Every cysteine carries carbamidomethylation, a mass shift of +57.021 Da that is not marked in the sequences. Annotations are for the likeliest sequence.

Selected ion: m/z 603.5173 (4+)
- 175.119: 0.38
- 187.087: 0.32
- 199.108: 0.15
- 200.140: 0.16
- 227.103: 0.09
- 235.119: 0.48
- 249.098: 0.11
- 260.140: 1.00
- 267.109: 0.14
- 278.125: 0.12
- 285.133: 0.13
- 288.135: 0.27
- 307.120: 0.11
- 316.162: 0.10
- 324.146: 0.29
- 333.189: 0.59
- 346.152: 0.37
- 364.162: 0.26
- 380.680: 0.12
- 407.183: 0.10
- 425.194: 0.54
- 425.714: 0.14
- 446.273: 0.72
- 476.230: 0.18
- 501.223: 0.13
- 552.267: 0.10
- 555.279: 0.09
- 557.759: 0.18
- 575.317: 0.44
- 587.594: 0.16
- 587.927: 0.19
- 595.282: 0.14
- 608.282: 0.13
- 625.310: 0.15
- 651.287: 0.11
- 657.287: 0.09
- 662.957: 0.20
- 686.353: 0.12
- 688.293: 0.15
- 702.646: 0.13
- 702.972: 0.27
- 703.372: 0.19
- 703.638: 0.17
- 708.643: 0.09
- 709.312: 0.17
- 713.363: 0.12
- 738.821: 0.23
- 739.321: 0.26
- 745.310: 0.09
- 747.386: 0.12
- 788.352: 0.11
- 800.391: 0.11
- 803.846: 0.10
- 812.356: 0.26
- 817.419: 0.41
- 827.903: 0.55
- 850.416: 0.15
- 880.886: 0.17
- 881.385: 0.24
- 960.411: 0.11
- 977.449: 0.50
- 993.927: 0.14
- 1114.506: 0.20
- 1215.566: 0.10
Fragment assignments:
y1 +R 175.119
y3 +GT 333.189
y4 +L 446.273
y5 +E 575.317
y6 +Q 703.372
y7 +N 817.419
y8 +C 977.449
y9 +H 1114.506
y9++ 557.759
y10 +T 1215.566
y10++ 608.282
y11++ +C 688.293
y12++ +T 738.821
y13++ +F 812.356
y14++ +H 880.886
y14+++ 587.594
y16++ +PE 993.927
y16+++ 662.957
y17+++ +H 708.643
b2 +TW 288.135
b3 +H 425.194
b5 +PE 651.287
b6 +H 788.352
y3-NH3 316.162
y6-NH3 686.353
y7-NH3 800.391
y13-NH3++ 803.846
b3-H2O 407.183
a2 260.140
int(PE-CO) 199.108
int(PE) 227.103
int(HP) 235.119
int(EH-H2O) 249.098
int(EH) 267.109
int(HF) 285.133
int(WH) 324.146
int(HPE-H2O) 346.152
int(HPE) 364.162
int(HPEH) 501.223
y14+++ 13C 587.927
y12++ 13C 739.321
y14++ 13C 881.385
Likeliest peptide: TWHPEHFTCTHCNQELGTR
Conf.: 99%
Mods: only the fixed ones
Chemical formula: C102H147N33O32S2
Calculated mass: 2410.0331 Da
Explained intensity: 75%
Backbone bonds with an ion: 15 of 18
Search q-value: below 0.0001

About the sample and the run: Protease: trypsin. Instrument used: Q Exactive HF.